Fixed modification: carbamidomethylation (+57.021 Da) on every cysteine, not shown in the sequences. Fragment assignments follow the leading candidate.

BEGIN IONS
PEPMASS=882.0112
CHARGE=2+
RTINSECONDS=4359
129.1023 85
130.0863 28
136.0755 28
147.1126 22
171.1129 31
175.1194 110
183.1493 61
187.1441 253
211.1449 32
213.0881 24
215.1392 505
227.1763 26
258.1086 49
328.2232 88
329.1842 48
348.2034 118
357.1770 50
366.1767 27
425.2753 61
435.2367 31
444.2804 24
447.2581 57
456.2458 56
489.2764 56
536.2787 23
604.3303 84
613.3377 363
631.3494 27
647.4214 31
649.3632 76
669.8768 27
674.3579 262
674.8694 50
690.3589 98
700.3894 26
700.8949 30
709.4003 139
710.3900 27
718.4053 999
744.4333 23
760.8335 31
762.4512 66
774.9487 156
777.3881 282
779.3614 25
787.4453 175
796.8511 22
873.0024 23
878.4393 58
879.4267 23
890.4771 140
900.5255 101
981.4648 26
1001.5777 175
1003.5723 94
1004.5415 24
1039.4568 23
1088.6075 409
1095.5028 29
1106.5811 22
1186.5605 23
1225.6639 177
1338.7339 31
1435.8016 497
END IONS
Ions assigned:
175.1194 y1 +R
489.2764 y5
674.3579 y7 +GQ
787.4453 y8 +I
900.5255 y9 +L
1001.5777 y10 +T
1088.6075 y11 +S
1225.6639 y12 +H
613.3377 y12^2+
669.8768 y13^2+ +L
1435.8016 y14 +P
718.4053 y14^2+
774.9487 y15^2+ +I
215.1392 b2 +TL
328.2232 b3 +I
425.2753 b4 +P
762.4512 b7 +LHS
744.4333 b15^2+
604.3303 y12-H2O^2+
709.4003 y14-H2O^2+
187.1441 a2
873.0024 precursor-H2O^2+
171.1129 int(IG)
183.1493 int(IP-CO)
211.1449 int(IP)
227.1763 int(LI)
348.2034 int(PLH)
435.2367 int(PLHS)
649.3632 int(PLHSTL)
Putative peptide: TLIPLHSTLIGQGGVTR (0.99)
PTMs: none
Precursor mass error: -1.3 ppm
Bond coverage: 12 of 16
Neutral mass: 1762.008 Da
Order not fixed by the main ion series: T1-L2, G11-Q12, G13-V15

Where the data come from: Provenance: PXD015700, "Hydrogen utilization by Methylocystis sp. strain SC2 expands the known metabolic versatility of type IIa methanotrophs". Species of origin: Methylocystis hydrogenophila. Cell pellets lysed by sonication in 2% sodium deoxycholate with TCEP at 95 °C, alkylated with iodoacetamide, digested with LysC and trypsin, SDC removed with TFA, C18 desalted; label-free LC-MS/MS on Q Exactive. Sample conditions: strain: SC2; material: cells. Peptides were generated by digestion with trypsin. Data were collected on Q Exactive.